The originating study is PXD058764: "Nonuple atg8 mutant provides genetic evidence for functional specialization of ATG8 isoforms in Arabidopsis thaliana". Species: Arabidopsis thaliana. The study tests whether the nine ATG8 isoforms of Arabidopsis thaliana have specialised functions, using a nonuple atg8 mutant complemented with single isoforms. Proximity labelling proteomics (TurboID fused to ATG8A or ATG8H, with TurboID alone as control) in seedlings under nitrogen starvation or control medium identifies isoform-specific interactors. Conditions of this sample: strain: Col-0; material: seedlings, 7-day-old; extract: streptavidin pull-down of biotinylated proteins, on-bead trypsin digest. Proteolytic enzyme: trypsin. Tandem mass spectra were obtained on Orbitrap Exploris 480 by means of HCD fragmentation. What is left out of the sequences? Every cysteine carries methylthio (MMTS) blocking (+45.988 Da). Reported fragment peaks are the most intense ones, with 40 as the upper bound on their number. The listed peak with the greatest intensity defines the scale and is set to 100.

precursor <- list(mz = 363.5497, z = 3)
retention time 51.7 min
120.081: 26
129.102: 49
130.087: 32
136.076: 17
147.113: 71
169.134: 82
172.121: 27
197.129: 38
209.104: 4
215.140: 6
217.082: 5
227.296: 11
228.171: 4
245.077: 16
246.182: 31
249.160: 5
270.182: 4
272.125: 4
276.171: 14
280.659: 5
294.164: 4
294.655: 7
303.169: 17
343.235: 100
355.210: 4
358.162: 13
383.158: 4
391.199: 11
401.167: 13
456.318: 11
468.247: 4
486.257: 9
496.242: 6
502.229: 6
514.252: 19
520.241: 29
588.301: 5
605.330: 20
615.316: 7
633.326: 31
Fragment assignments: 147.113 = y1 +K, 246.182 = y2 +V, 343.235 = y3 +P, 172.121 = y3^2, 456.318 = y4 +I, 276.171 = b2 +FK, 391.199 = b3 +D, 520.241 = b4 +E, 633.326 = b5 +I, 129.102 = y1-H2O, 130.087 = y1-NH3, 228.171 = y2-H2O, 502.229 = b4-H2O, 615.316 = b5-H2O, 605.330 = a5, 169.134 = internal PV-CO, 197.129 = internal PV, 217.082 = internal DE-CO, 245.077 = internal DE, 358.162 = internal DEI, 486.257 = internal KDEI, 120.081 = immonium F
Proposed sequence: FKDEIIPVK
How sure: 99%
Modified residues: none
Elemental formula: C52H85N11O14
Precursor error: -0.4 ppm
From protein: 3-ketoacyl-CoA thiolase 2, peroxisomal (PED1, Q56WD9)
Position in protein: 234-242
Species: Arabidopsis thaliana
Observed mass: 1087.627 Da
Stretches of unproven order: F1-K2